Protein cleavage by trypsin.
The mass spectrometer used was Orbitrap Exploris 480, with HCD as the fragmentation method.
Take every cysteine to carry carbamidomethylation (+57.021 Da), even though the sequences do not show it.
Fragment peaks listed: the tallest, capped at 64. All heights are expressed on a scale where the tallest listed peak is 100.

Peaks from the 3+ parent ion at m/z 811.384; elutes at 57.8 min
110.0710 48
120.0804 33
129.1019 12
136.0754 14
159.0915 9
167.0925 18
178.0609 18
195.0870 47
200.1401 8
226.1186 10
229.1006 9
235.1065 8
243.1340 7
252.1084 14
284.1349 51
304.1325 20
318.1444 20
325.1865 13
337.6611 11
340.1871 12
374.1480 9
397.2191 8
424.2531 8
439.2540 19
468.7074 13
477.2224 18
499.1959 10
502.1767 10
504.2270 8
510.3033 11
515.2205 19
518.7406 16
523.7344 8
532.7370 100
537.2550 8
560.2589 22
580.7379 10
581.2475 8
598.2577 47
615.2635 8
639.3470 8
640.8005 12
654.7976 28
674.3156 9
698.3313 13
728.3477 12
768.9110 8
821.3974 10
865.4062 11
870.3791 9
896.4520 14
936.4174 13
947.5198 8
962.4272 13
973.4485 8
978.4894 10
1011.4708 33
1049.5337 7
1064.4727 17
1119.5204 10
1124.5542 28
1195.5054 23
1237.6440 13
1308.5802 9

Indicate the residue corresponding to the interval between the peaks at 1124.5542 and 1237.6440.
The spacing comes out at 113.0898. That corresponds to leucine or isoleucine (L/I), residue mass 113.0841.

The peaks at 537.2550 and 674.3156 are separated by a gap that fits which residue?
For a gap of 137.0606, the match is histidine (H), with residue mass 137.0589.

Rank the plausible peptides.
GHGVWHFDQMLLDEQELLHAG
Probability: 0.99

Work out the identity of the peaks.
532.7370 = b9++ | 284.1349 = y3 | 110.0710 = Imm-H | 598.2577 = b10++ | 195.0870 = b2 | 1011.4708 = y9 | 120.0804 = Imm-F | 654.7976 = b11++ | 1124.5542 = y10 | 1195.5054 = b10 | 167.0925 = a2 | 1064.4727 = b9 | 896.4520 = y8 | 252.1084 = b3 | 936.4174 = b8 | 1237.6440 = y11 | 468.7074 = b8++ | 510.3033 = y5 | 337.6611 = b6++ | 502.1767 = int DEQE | 1119.5204 = y19++ | 674.3156 = b6 | 1308.5802 = b11 | 159.0915 = Imm-W | 397.2191 = y4 | 523.7344 = b9-H2O++ | 537.2550 = b5 | 639.3470 = y6 | 243.1340 = int EL